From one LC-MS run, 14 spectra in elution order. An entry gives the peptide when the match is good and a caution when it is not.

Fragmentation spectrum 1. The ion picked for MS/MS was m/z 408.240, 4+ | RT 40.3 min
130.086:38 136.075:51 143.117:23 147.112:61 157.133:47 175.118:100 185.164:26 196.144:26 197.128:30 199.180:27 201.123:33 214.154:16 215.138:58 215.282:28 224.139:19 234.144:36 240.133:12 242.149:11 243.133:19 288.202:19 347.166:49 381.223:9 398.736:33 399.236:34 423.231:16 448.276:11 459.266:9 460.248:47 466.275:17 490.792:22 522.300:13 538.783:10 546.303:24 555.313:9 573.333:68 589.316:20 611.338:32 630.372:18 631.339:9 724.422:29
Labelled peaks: 175.118 y1 | 573.333 y9^2 | 215.138 a2 | 399.236 b7^2 iso1 | 398.736 b7^2 | 589.316 b11-NH3^2 | 243.133 b2 | 522.300 y4 | 448.276 b8^2 | 242.149 internal GLA
Proposed sequence: ELGLARRVPDSLFR via the M+1 peak
How sure: tentative

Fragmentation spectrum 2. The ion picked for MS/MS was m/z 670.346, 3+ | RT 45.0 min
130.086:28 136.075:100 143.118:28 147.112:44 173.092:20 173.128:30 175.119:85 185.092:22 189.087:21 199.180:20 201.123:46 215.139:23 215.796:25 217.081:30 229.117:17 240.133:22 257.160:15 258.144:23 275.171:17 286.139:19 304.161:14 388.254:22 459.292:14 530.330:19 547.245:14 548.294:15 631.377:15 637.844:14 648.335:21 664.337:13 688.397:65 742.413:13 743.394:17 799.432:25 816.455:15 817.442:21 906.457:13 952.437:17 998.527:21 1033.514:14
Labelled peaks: 136.075 immonium Y | 688.397 y7 | 201.123 b2 | 147.112 y1 | 173.128 a2 | 217.081 internal SQ(+0.98) | 130.086 y1-NH3 | 799.432 y8-H2O | 258.144 y2-NH3 | 388.254 y3 | 189.087 internal SQ(+0.98)-CO | 817.442 y8 | 173.092 internal TA | 530.330 y5 | 286.139 internal GLD | 229.117 internal LD | 275.171 y2 | 257.160 y2-H2O | 631.377 y6 | 1033.514 y10 | 459.292 y4 | 742.413 b7 | 664.337 parent-H2O^3
Proposed sequence: ISQKGLDYASQ(+0.98)Q(+0.98)GTAALQK
How sure: tentative
Lower-ranked matches: ISQ(+0.98)KGLDYASQ(+0.98)QGTAALQK (doubtful); ISQ(+0.98)KGLDYASQQ(+0.98)GTAALQK (doubtful); ISQ(+0.98)KGLDYASQQGTAALQK via the M+1 peak (doubtful)

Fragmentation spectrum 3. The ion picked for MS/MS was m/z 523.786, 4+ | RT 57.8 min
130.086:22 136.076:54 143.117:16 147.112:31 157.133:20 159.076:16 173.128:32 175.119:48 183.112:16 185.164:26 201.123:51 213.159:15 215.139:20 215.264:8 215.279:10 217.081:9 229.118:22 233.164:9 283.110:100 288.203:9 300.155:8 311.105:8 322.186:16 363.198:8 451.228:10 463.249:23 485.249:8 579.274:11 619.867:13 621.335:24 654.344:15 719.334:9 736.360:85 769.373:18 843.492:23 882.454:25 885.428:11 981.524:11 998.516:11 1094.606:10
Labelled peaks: 136.076 immonium Y | 201.123 a2 | 147.112 y1 | 882.454 y7 | 229.118 b2 | 130.086 y1-NH3 | 769.373 y6 | 654.344 y5 | 981.524 y8 | 998.516 b9 | 1094.606 y9 | 300.155 b3
Proposed sequence: IDALN(+0.98)ENKVLVLDTDYKK
How sure: tentative
Lower-ranked matches: IDALNEN(+0.98)KVLVLDTDYKK (tentative)
Localization is not certain.

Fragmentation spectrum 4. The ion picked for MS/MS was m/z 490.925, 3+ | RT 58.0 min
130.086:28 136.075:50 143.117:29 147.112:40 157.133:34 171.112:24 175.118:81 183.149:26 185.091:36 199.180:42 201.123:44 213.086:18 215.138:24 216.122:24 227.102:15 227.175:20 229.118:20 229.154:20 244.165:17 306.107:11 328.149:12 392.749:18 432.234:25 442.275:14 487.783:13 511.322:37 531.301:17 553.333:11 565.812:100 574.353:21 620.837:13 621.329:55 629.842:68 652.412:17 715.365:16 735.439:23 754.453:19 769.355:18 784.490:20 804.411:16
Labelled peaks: 565.812 y9^2 | 175.118 y1 | 629.842 y10^2 | 621.329 y10-NH3^2 | 185.091 a2 | 432.234 y3 | 213.086 b2 | 531.301 y4 | 804.411 y6
Proposed sequence: DPQGIRAW(+15.99)VAWR
How sure: leaning

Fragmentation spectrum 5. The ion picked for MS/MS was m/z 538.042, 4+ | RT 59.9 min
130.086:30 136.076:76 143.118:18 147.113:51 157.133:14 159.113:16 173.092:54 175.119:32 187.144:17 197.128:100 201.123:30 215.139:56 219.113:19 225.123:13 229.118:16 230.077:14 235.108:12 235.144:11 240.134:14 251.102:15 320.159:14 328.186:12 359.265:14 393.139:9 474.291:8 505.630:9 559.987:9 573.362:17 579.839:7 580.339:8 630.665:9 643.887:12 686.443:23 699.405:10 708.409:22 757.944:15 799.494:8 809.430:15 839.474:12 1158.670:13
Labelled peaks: 136.076 immonium Y | 215.139 a2 | 147.113 y1 | 130.086 y1-NH3 | 201.123 internal VE-CO | 686.443 y6 | 708.409 y13^2 | 573.362 y5 | 229.118 internal VE | 757.944 y14^2 | 359.265 y3 | 230.077 internal ND | 1158.670 y11 | 225.123 b2-H2O | 328.186 internal IVD | 643.887 y12^2 | 839.474 y15^2 | 699.405 y13-H2O^2 | 393.139 internal NDY | 559.987 y15^3 | 505.630 y14^3 | 474.291 y4 | 580.339 y11^2 iso1 | 579.839 y11^2
Proposed sequence: Q(+0.98)INDYVEKGTQ(+0.98)GKIVDLVK
How sure: tentative
Lower-ranked matches: QIN(+0.98)DYVEKGTQ(+0.98)GKIVDLVK (doubtful); QINDYVEKGTQ(+0.98)GKIVDLVK via the M+1 peak (doubtful)

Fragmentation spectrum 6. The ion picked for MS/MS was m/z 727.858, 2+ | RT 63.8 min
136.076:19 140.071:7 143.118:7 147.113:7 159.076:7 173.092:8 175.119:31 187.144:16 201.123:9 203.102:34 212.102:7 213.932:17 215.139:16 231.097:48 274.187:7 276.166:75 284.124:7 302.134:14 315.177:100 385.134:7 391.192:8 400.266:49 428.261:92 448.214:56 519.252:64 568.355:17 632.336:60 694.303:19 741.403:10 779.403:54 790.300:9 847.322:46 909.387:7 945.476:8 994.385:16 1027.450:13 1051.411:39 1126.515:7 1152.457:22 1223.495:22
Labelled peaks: 315.177 b3 | 428.261 b4 | 276.166 y2 | 519.252 y5 | 632.336 y6 | 448.214 y4 | 779.403 y7 | 400.266 a4 | 175.119 y1 | 1027.450 y9 | 391.192 y3 | 159.076 b2
Proposed sequence: SARIPC(+47.98)FLAGDTR
How sure: fairly confident
Calculated mass: 1453.6984 Da
Cleavages seen: 10 of 12

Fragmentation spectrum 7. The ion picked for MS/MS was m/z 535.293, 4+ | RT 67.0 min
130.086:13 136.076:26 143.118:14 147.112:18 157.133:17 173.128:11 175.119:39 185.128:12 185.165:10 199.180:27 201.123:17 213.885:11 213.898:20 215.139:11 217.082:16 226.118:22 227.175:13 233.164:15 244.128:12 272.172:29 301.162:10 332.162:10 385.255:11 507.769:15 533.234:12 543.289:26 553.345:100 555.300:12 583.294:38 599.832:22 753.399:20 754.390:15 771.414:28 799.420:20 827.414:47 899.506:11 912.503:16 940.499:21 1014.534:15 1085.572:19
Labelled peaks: 553.345 y5 | 827.414 b8 | 175.119 y1 | 583.294 b6 | 272.172 y2 | 771.414 y6 | 199.180 internal LI-CO | 543.289 y9^2 | 226.118 internal PQ | 599.832 y10^2 | 940.499 b9 | 799.420 a8 | 1085.572 y9 | 157.133 internal IA-CO | 912.503 a9 | 754.390 y6-NH3 | 1014.534 y8 | 507.769 y8^2 | 227.175 internal LI | 555.300 a6 | 244.128 internal DK | 185.128 internal IA | 533.234 internal ADKW(+31.99) | 899.506 y7 | 385.255 y3 | 332.162 b7-NH3^2 | 301.162 b3
Proposed sequence: GSRPQGPFLIADKW(+31.99)PALPR
How sure: fairly confident
Calculated mass: 2137.1433 Da
Cleavages seen: 12 of 18

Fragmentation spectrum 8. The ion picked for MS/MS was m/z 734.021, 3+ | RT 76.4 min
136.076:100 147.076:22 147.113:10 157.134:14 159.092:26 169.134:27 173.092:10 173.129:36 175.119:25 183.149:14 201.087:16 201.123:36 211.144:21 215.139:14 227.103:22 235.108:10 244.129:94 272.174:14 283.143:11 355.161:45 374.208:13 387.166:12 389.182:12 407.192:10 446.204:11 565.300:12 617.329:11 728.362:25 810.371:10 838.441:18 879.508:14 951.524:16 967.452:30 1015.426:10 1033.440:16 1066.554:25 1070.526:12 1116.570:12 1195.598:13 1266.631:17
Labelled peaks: 136.076 immonium Y | 244.129 y2 | 355.161 internal PEQ | 728.362 y6-NH3 | 227.103 y2-NH3 | 147.076 y1 | 1033.440 b9 | 374.208 internal PLY | 565.300 internal PEQPL | 389.182 y3-H2O | 617.329 y5 | 446.204 internal GPYQ | 407.192 y3 | 1015.426 b9-H2O
Proposed sequence: FGYGYGPYQPVPEQPLYPQ
How sure: fairly confident
Calculated mass: 2199.0313 Da
Cleavages seen: 5 of 18

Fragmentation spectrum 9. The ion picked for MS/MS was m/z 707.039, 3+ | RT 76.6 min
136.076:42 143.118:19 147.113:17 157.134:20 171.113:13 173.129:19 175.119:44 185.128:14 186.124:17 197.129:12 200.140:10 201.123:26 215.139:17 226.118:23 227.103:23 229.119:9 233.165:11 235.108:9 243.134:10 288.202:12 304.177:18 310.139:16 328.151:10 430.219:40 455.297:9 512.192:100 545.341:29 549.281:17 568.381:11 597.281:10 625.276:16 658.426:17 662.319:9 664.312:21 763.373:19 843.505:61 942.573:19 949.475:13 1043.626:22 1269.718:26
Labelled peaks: 512.192 b4 | 843.505 y8 | 175.119 y1 | 545.341 y5 | 1269.718 y12 | 201.123 internal TV | 226.118 internal PQ | 227.103 internal PE | 1043.626 y10 | 173.129 internal TV-CO | 942.573 y9 | 143.118 internal GL-CO | 304.177 b2 | 658.426 y6 | 625.276 b5 | 310.139 internal PET-H2O | 171.113 internal GL | 288.202 y2 | 597.281 a5 | 328.151 internal PET
Proposed sequence: RFC(+47.98)GLPQPETVGQLGTVLR
How sure: fairly confident
Calculated mass: 2118.0892 Da
Cleavages seen: 11 of 18

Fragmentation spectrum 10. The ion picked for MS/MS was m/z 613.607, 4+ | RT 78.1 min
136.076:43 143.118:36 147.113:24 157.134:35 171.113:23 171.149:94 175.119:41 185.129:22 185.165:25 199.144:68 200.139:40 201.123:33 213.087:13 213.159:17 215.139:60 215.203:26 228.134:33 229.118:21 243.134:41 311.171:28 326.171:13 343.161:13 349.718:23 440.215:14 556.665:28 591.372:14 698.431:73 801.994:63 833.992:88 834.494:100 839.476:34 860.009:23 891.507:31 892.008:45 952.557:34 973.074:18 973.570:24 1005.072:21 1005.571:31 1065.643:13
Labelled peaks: 834.494 y15^2 iso1 | 171.149 a2 | 833.992 y15^2 | 698.431 y6 | 199.144 b2 | 801.994 y15-CH4SO^2 | 892.008 y16^2 iso1 | 175.119 y1 | 228.134 internal GGI | 891.507 y16^2 | 1005.571 y19^2 iso1 | 973.570 y19-CH4SO^2 iso1 | 349.718 y6^2 | 1005.072 y19^2 | 973.074 y19-CH4SO^2 | 326.171 internal IDP | 343.161 internal GGID
Proposed sequence: VVLEGGIDPILRGLM(+15.99)ATPAKLNR via the M+2 peak
How sure: leaning
Lower-ranked matches: VVLEGGIDP(+15.99)ILRGLMATPAKLNR via the M+2 peak (doubtful)
Localization is not certain.

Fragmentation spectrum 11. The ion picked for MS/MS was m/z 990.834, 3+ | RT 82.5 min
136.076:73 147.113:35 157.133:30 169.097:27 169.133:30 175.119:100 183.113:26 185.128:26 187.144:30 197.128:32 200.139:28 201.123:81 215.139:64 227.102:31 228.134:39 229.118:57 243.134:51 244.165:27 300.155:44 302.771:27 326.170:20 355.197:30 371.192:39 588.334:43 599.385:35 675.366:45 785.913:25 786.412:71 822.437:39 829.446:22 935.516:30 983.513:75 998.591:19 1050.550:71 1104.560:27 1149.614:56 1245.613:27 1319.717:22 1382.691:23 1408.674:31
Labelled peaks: 1050.550 y9 | 215.139 a2 | 1149.614 y10 | 243.134 b2 | 675.366 y6 | 588.334 y5 | 822.437 y7 | 371.192 internal EQL | 147.113 y1 | 935.516 y8 | 355.197 internal PEK | 1104.560 y19^2 | 1319.717 y12
Proposed sequence: IEDGFSLKEQLQDM(+15.99)GLVDLFSPEKSK via the M+1 peak
How sure: fairly confident
Calculated mass: 2968.4740 Da
Cleavages seen: 10 of 25

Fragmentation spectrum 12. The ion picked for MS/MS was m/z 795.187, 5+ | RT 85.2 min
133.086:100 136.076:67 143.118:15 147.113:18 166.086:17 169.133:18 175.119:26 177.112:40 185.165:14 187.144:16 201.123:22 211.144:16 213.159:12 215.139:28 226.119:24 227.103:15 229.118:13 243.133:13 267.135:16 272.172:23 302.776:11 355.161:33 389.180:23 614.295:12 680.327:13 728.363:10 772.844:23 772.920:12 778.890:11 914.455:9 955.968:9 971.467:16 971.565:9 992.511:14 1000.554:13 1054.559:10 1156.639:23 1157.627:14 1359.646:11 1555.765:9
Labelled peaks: 136.076 immonium Y | 355.161 internal PEQ | 389.180 internal PYQ | 166.086 y1 | 267.135 y2 | 971.467 b9 | 143.118 a2 | 680.327 b12^2 | 614.295 internal PQPYQ | 1359.646 b12 | 728.363 internal PEQPLY | 914.455 b8 | 1555.765 b14
Proposed sequence: IGRFGYGYGPYQPVPEQPLYPQPYQPQYQQYTF via the M+2 peak
How sure: tentative

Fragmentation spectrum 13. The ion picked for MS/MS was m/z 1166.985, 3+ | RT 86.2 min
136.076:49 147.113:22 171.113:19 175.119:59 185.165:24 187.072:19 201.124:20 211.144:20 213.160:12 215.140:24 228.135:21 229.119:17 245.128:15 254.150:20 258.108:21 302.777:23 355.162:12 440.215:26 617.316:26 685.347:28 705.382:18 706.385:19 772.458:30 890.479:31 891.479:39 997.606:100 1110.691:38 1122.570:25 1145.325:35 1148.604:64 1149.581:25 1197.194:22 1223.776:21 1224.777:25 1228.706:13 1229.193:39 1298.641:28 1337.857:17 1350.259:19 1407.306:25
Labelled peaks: 997.606 y9 | 1110.691 y10 | 772.458 y7 | 685.347 b7 | 440.215 b5-H2O | 1224.777 y11 iso1 | 147.113 y1 | 1223.776 y11 | 258.108 internal AEG | 201.124 y2-NH3 | 171.113 b2 | 1228.706 y22^2
Proposed sequence: VAEGTQVLELPFKGDDITM(+15.99)VLILPKPEKSLAK via the M+3 peak
How sure: leaning
Lower-ranked matches: VAEGTQVLELP(+15.99)FKGDDITMVLILPKPEKSLAK via the M+3 peak (doubtful)
Localization is not certain.

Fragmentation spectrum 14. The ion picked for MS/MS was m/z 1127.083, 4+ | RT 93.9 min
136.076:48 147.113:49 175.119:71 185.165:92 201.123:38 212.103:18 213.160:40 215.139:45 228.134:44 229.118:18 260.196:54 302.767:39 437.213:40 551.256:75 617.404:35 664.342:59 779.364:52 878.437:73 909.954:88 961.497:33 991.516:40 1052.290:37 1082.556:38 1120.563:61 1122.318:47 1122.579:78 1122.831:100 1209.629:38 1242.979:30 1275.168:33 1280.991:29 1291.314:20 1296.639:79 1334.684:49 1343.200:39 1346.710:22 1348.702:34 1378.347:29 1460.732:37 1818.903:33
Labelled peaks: 1122.579 y30^3 | 878.437 y7 | 175.119 y1 | 779.364 y6 | 1122.318 parent-NH3^4 | 228.134 b2 | 991.516 y8 | 1818.903 y32-H2O^2
Proposed sequence: NLLEMTFEC(+57.02)QNLGKLTTVQIGHDNSGLLAKWLVDC(+57.02)VMVR via the M+2 peak
How sure: tentative

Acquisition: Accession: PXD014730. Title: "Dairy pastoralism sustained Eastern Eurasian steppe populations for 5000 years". The biological material was derived from Homo sapiens. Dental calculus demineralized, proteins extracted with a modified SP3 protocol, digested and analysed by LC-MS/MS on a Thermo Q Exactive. Sample details: material: dental calculus; extract: demineralized, SP3 protein extraction. Cleavage enzyme: trypsin. Instrument for these spectra: Q Exactive.